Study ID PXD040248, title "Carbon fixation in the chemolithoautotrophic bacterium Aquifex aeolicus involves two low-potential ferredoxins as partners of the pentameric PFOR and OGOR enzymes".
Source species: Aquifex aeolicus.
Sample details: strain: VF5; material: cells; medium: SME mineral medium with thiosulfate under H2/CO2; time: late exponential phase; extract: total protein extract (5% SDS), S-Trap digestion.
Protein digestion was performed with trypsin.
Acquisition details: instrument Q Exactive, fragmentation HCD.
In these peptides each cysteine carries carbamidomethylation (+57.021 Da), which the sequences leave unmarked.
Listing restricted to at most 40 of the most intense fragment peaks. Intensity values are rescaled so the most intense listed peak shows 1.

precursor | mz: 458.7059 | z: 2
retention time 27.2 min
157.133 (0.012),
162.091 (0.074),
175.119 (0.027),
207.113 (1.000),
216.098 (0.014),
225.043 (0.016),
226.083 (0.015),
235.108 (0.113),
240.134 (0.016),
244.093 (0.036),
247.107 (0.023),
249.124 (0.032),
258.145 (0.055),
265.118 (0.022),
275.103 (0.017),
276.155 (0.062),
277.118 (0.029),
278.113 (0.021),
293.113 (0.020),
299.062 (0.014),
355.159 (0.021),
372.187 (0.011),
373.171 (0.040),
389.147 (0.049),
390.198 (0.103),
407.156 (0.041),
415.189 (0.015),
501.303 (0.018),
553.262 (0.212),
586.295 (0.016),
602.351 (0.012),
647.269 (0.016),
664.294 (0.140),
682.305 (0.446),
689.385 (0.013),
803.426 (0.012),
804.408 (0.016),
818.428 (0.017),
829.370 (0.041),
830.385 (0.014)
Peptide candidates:
- SFEYNEK (prob. 99%)
Modified residues: none; Formula: C41H57N9O15; Backbone bonds with an ion: 5 of 6; Source protein: Iron-sulfur cluster assembly scaffold protein IscU (iscU, O67045); Location: 2-8; Observed mass: 915.397 Da; Residues whose order the peaks leave open: E6-K7
Fragment matches:
a2+	207.113
y5+	682.305
y4+	553.262
y5-H2O+	664.294
b2+	235.108
y3+	390.198
y2+	276.155
y2-H2O+	258.145
int EYN-H2O	389.147
int EYN	407.156
y6+	829.370
y3-NH3+	373.171
int NE	244.093
int FE-CO	249.124
int FE	277.118
int EY-CO	265.118
int YN	278.113
int EY	293.113
int EY-H2O	275.103
y6++	415.189
int NE-H2O	226.083
int NE-CO	216.098
y3-H2O+	372.187